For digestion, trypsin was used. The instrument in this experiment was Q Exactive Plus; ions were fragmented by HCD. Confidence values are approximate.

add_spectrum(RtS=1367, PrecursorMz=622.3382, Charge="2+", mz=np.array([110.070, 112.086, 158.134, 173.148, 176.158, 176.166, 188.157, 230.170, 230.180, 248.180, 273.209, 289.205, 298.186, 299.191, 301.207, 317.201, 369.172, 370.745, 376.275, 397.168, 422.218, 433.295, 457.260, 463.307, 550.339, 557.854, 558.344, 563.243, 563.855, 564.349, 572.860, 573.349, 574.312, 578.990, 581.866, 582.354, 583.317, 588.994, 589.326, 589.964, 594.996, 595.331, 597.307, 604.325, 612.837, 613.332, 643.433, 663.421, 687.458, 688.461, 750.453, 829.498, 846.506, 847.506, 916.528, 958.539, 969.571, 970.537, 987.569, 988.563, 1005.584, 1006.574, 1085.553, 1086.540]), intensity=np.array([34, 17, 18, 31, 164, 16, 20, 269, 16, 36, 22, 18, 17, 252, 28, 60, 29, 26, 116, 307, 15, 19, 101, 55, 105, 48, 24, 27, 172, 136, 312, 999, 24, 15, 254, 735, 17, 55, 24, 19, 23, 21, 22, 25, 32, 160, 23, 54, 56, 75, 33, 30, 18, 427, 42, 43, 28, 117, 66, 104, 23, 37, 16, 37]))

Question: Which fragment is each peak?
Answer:
230.170  intact tag
369.172  a1
376.275  y1
397.168  b1
463.307  y2
550.339  y3
563.243  b3-H2O
573.349  precursor-H3PO4^2
613.332  precursor-H2O^2
663.421  y4
750.453  y5
829.498  y6-H2O
847.506  y6

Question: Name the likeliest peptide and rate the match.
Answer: [+229.1629]-S[+79.9663]PSLSSK[+229.1629], fairly confident / [+229.1629]-S[+79.9663]PSISSK[+229.1629], doubtful
Leucine and isoleucine cannot be told apart here.

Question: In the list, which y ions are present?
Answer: y1, y2, y3, y4, y5 and y6.